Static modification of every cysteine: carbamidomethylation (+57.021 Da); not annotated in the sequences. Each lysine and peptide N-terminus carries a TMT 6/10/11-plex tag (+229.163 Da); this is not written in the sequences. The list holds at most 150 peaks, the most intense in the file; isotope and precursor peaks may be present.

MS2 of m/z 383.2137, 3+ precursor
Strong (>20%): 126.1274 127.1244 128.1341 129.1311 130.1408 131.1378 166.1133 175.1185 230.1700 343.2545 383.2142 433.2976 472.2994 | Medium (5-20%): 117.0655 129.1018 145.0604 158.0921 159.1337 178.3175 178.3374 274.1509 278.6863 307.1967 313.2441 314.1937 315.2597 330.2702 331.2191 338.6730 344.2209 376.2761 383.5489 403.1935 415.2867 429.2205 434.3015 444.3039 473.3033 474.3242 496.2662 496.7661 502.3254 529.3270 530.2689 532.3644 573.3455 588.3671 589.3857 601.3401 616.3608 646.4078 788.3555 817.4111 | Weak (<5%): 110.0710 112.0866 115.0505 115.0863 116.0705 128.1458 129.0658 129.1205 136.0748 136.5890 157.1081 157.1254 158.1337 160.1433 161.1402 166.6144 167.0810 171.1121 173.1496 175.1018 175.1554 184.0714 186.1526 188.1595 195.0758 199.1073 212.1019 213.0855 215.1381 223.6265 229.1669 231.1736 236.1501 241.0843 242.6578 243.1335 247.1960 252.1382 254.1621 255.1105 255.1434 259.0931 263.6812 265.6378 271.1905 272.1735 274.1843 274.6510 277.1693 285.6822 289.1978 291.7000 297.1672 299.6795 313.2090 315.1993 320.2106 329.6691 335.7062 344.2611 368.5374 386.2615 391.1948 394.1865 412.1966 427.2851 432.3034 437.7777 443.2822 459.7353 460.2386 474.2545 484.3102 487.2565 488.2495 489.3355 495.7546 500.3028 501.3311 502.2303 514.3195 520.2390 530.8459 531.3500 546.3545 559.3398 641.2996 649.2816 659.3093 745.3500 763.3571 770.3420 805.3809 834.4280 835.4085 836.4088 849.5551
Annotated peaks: 175.12 = y(1), 331.22 = y(2), 166.11 = y(2)++, 223.63 = y(3)++, 274.15 = y(4)++, 338.67 = y(5)++, 805.38 = y(6), 403.19 = y(6)++, 343.25 = b(1), 472.30 = b(2), 601.34 = b(3), 817.41 = b(5), 487.26 = b(6)++, 157.11 = y(1)-H2O, 158.09 = y(1)-NH3, 313.21 = y(2)-H2O, 314.19 = y(2)-NH3, 429.22 = y(3)-NH3, 530.27 = y(4)-NH3, 265.64 = y(4)-NH3++, 659.31 = y(5)-NH3, 329.67 = y(5)-H2O++, 788.36 = y(6)-NH3, 394.19 = y(6)-H2O++, 315.26 = a(1), 444.30 = a(2), 573.35 = a(3), 383.21 = parent+++, 112.09 = Imm-R-NH3, 230.17 = whole tag, 126.13 = tag reporter, 127.12 = tag reporter, 128.13 = tag reporter, 129.13 = tag reporter, 130.14 = tag reporter, 131.14 = tag reporter, 166.61 = y(2)++ isotope, 231.17 = whole tag isotope, 274.65 = y(4)++ isotope, 315.20 = y(2)-NH3 isotope, 344.26 = b(1) isotope, 383.55 = parent+++ isotope, 473.30 = b(2) isotope
What it could be:
  LEETDRR, firm, 99%
Mods: only the fixed ones
Theoretical neutral mass: 1146.6196 Da
Error: -0.3 ppm
Matched intensity: 59%
Bonds covered: 6 of 6
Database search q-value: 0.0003
Taxon: Homo sapiens
Precursor neutral mass: 1146.619 Da

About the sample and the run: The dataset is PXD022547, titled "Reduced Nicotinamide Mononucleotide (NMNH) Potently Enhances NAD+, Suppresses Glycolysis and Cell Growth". In terms of species, the sample is from Homo sapiens. Sample conditions: material: cultured cells. The sample was digested using trypsin. For these measurements the instrument was Orbitrap Fusion Lumos and fragmentation was done by HCD.